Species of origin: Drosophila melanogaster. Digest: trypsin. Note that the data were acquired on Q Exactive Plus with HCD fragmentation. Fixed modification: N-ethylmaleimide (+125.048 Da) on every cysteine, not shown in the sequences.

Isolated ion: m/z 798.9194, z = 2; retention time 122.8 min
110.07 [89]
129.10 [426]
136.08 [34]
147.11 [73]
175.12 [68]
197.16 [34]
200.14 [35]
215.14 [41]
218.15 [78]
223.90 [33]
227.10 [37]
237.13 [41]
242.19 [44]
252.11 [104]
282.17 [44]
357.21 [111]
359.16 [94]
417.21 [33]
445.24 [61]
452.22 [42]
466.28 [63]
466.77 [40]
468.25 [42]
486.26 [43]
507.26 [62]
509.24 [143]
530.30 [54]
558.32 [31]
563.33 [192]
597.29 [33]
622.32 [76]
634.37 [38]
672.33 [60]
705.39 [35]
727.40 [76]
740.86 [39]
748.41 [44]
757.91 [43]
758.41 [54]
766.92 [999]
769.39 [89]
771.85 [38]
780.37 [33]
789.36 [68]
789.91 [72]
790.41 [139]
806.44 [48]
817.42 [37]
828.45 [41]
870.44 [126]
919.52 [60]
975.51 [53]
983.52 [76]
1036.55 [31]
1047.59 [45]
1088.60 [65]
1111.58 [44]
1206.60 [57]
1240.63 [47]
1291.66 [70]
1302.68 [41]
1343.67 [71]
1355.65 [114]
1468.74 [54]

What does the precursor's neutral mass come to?
1595.824 Da, where the mass equals 2 times (m/z − 1.00728).

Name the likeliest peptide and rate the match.
KLDEQLTFLGSM[Oxidation]AK
Chance of being right: 99%
Close rivals: none close

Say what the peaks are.
* 766.92 = precursor-CH4SO^2
* 129.10 = y1-H2O
* 509.24 = y5
* 790.41 = precursor-NH3^2
* 870.44 = y8
* 1355.65 = y12
* 357.21 = b3
* 769.39 = y7
* 218.15 = y2
* 727.40 = b6
* 983.52 = y9
* 622.32 = y6
* 147.11 = y1
* 789.91 = precursor-H2O^2
* 1291.66 = y12-CH4SO
* 1088.60 = b9
* 445.24 = y5-CH4SO
* 919.52 = y9-CH4SO
* 1468.74 = y13
* 975.51 = b8
* 806.44 = y8-CH4SO
* 1240.63 = y11
* 1047.59 = y10-CH4SO
* 242.19 = b2
* 1111.58 = y10
* 486.26 = b4
* 452.22 = y4
* 468.25 = b4-H2O
* 828.45 = b7
* 705.39 = y7-CH4SO
* 200.14 = y2-H2O
* 597.29 = b5-NH3
* 558.32 = y6-CH4SO

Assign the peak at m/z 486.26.
The peak at m/z 486.26 is b4: the first 4 residues (KLDE), charge 1+.

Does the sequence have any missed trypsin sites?
missed=1; after K1.

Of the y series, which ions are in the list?
y1, y2, y4, y5, y6, y7, y8, y9, y10, y11, y12 and y13.